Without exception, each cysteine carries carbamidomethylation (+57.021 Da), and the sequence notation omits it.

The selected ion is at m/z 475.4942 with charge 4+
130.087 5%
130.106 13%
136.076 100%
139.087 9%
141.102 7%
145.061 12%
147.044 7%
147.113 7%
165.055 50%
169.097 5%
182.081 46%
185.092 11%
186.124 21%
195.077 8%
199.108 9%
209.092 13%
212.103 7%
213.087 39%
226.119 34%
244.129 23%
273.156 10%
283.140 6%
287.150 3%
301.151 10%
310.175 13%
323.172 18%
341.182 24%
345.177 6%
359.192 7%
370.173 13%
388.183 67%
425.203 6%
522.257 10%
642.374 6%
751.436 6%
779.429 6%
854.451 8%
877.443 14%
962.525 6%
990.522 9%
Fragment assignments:
m/z 182.081: y1
m/z 310.175: y2
m/z 425.203: y3
m/z 522.257: y4
m/z 145.061: b2
m/z 273.156: b3
m/z 388.183: b4
m/z 370.173: b4-H2O
m/z 141.102: int. PA-CO
m/z 169.097: int. PA
m/z 185.092: int. DP-CO
m/z 186.124: int. GK
m/z 212.103: int. PN
m/z 213.087: int. DP
m/z 226.119: int. PAG
m/z 244.129: int. KD
m/z 301.151: int. GKD
m/z 341.182: int. KDP
m/z 136.076: imm(Y)
Assignment: SGKDPNHFRPAGLPDKY
Estimated probability: 0.90
Chemical formula: C85H127N25O25
Theoretical neutral mass: 1897.9435 Da
Precursor mass error: +2.2 ppm
Intensity explained: 68%
Bonds covered: 7 of 16
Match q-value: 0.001
Protein match: Serum amyloid A protein (LOC102150143, F6ZPQ6)
Neutral mass: 1897.948 Da

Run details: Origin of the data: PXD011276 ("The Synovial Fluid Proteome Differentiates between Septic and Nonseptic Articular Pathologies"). organism=Equus caballus. Recorded for this sample: material: synovial fluid; health: healthy; collection: post mortem, abattoir; extract: ProteoMiner low-abundance protein enrichment, on-bead tryptic digest. Digest: trypsin. Acquisition instrument: Q Exactive.